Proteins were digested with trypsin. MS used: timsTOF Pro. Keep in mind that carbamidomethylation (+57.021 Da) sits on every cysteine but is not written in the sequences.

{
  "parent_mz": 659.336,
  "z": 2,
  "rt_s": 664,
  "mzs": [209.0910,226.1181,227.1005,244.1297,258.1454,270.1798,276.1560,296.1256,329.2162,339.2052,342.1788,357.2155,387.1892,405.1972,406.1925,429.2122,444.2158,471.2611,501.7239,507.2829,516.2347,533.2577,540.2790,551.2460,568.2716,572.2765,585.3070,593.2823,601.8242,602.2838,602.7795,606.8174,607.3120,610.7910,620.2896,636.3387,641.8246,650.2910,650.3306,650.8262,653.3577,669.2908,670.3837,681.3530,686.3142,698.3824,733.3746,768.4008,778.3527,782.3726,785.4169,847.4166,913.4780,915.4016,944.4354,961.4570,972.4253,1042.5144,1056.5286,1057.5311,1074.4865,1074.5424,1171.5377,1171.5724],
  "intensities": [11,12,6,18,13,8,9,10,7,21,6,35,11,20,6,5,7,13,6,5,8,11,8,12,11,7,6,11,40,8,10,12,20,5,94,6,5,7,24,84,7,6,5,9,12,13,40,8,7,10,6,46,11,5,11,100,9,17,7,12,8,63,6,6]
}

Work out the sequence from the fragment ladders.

The precursor appears at m/z 659.336 with charge 2+; its neutral mass is 1316.657 Da.

Stepping through the y ions from the C-terminus, beginning from water plus a proton (19.018):
y2 276.1560: +257.1382 = a mass that would fit E + K, or R + T
y3 405.1972: +129.0412 = E
y4 533.2577: +128.0605 = Q
y5 620.2896: +87.0319 = S
y6 733.3746: +113.0850 = L/I
y7 847.4166: +114.0420 = N
y8 961.4570: +114.0404 = N
The whole peptide (MH+) lies 356.21 above the last y ion, matching residues not identified by this step

b series, read from the N-terminus, beginning at a proton (1.007):
b2 258.1454: +257.1381 = a mass that would fit E + K, or R + T
b3 357.2155: +99.0701 = V
b4 471.2611: +114.0456 = N
b5 585.3070: +114.0459 = N
b6 698.3824: +113.0754 = L/I
b7 785.4169: +87.0345 = S
b8 913.4780: +128.0611 = Q
b9 1042.5144: +129.0364 = E
b10 1171.5724: +129.0580 = E
(MH+ - H2O) less the final b ion: 128.08 = K

That gives (257.1381 Da)VNNLSQEEK; these steps do not settle the rest. Each L may be isoleucine.

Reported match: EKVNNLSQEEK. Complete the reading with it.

257.1381: EK, 257.138 by calculation
The whole peptide comes to 1316.657 Da, against 1316.657 measured.

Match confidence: 0.99
Peak labels: 258.1454 b2, 276.1560 y2, 329.2162 a3, 339.2052 b3-H2O, 342.1788 internal-NNL, 357.2155 b3, 387.1892 y3-H2O, 405.1972 y3, 429.2122 internal-NNLS, 471.2611 b4, 516.2347 y4-NH3, 533.2577 y4, 568.2716 b5-NH3, 585.3070 b5, 602.2838 y5-H2O, 620.2896 y5, 650.3306 p-H2O²⁺, 650.8262 p-NH3²⁺, 681.3530 b6-NH3, 698.3824 b6, 733.3746 y6, 768.4008 b7-NH3, 785.4169 b7, 847.4166 y7, 913.4780 b8, 944.4354 y8-NH3, 961.4570 y8, 1042.5144 b9, 1171.5724 b10